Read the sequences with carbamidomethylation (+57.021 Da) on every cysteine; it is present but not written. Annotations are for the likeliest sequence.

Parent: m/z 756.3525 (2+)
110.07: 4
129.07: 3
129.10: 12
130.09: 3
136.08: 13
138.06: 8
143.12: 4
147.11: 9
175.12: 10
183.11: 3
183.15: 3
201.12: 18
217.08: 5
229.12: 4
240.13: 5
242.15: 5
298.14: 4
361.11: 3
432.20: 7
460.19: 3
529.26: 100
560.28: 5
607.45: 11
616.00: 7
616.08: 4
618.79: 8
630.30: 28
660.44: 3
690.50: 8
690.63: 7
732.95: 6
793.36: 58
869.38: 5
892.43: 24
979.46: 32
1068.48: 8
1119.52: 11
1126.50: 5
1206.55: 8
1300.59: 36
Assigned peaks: {"175.12": "y1 +R", "432.20": "y3 +PC", "529.26": "y4 +P", "630.30": "y5 +T", "793.36": "y6 +Y", "892.43": "y7 +V", "979.46": "y8 +S", "1126.50": "y9 +M[Oxidation]", "129.07": "b2 +AG", "242.15": "b3 +I", "1119.52": "y10-CH4SO", "1206.55": "y11-CH4SO", "183.11": "internal-IS-H2O", "201.12": "internal-IS", "136.08": "imm(Y)"}
Peptide: AGISGM[Oxidation]SVYTPPCR
Confidence in the match: high, 99%
Lower-ranked matches: none close
Modified residues: oxidation on M6
Formula: C63H102N18O21S2
Error: -0.3 ppm
Matched intensity: 65%
Backbone bonds with an ion: 10 of 13
Source protein: Hydroxymethylglutaryl-CoA synthase (Tb08.11J15.640, Q57YL2)
Residues: 9-22
Taxon: Trypanosoma brucei
Specificity: one end was not made by the enzyme
Order not shown by the fragments: A1-G2, S4-G5, P12-C13

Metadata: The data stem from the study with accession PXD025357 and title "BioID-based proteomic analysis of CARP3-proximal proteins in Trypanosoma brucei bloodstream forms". The material is from Trypanosoma brucei. Sample conditions: material: cells; time: bloodstream form. The proteins underwent trypsin digestion. Note that the instrument was Q Exactive. Fragments with a clear isotope pattern were recalculated as singly charged ions.